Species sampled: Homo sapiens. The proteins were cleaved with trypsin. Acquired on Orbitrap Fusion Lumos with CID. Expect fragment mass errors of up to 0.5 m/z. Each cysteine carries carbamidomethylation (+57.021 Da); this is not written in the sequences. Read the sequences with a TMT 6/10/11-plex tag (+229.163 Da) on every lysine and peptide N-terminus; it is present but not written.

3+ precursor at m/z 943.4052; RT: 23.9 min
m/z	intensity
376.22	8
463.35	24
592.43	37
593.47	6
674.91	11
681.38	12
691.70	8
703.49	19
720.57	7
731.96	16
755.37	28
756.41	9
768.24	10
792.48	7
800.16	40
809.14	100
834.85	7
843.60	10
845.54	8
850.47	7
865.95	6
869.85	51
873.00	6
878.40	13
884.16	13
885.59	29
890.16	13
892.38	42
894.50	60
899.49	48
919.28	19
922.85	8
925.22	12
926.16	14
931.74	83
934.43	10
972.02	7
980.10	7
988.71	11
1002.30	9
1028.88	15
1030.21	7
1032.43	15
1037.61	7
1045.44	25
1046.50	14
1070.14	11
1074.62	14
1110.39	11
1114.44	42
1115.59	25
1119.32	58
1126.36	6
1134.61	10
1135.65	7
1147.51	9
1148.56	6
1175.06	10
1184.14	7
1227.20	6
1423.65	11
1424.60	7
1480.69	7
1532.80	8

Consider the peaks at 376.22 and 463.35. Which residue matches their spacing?
The gap amounts to 87.13; the matching residue is serine (S) at residue mass 87.03.

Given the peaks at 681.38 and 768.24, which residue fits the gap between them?
The distance between the peaks is 86.86, which fits the residue mass of serine (S), 87.03.

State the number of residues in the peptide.
Number of residues: 22.

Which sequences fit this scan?
SYSNSYNS[+79.9663]PGGGGGSDYNYESK (prob. 0.98)

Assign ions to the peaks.
  809.14 y14^2
  931.74 b17-H3PO4^2 or b6
  1119.32 b19^2
  892.38 y15^2
  1114.44 b8-H3PO4
  592.43 y3
  755.37 y4
  1115.59 b8-H3PO4 iso1
  1045.44 b7
  463.35 y2
  703.49 y11^2 or b11-H2O^2
  731.96 y12^2 or b12-H2O^2
  1032.43 y6
  1074.62 y18^2
  1046.50 b7 iso1
  890.16 b16-H2O^2
  681.38 b4
  1070.14 b19-H3PO4^2
  1423.65 b11
  674.91 y10^2
  988.71 b18-H3PO4^2
  1134.61 b20-H3PO4^2
  843.60 y15-H3PO4^2
  1175.06 y20^2
  768.24 b5
  1147.51 y7
  756.41 y4 iso1
  376.22 y1
  1424.60 b11 iso1
  720.57 b13-H3PO4^2
  1480.69 b12
  1037.61 b18^2
  792.48 b15-H3PO4^2
  1148.56 y7 iso1
  593.47 y3 iso1
  1227.20 b21^2
  1126.36 y20-H3PO4^2

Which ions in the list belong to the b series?
b4, b5, b7, b11, b12, b18, b19 and b21.

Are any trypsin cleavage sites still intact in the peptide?
None were missed.